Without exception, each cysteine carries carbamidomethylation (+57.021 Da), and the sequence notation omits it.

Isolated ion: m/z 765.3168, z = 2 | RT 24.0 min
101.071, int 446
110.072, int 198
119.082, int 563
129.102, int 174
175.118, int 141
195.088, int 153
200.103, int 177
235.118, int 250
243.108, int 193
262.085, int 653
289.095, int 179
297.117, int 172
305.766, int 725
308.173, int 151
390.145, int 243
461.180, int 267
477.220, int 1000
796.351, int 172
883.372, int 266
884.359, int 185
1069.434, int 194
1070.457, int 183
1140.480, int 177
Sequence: TCQAWSSMTPHSH
Estimated probability: 99%
PTMs: only the fixed ones; Chemical formula: C63H92N20O21S2; Monoisotopic mass: 1528.6187 Da; Intensity explained: 59%; Species: Homo sapiens; Termini: one end was not made by the enzyme; Residues the ladder does not order: T1-C2, S6-T9, P10-H11, S12-H13
Matched peaks:
101.071,imm. Q
110.072,imm. H
200.103,internal-QA
235.118,internal-PH
243.108,y2+
262.085,b2+
289.095,internal-CQ
390.145,b3+
461.180,b4+
477.220,y4+
883.372,y8+
1140.480,y10+

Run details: The sample was obtained from Homo sapiens. Sample details: material: HDL from plasma; clinical group: hemodialysis, non-diabetic. The sample was digested using trypsin. Data were collected on Q Exactive.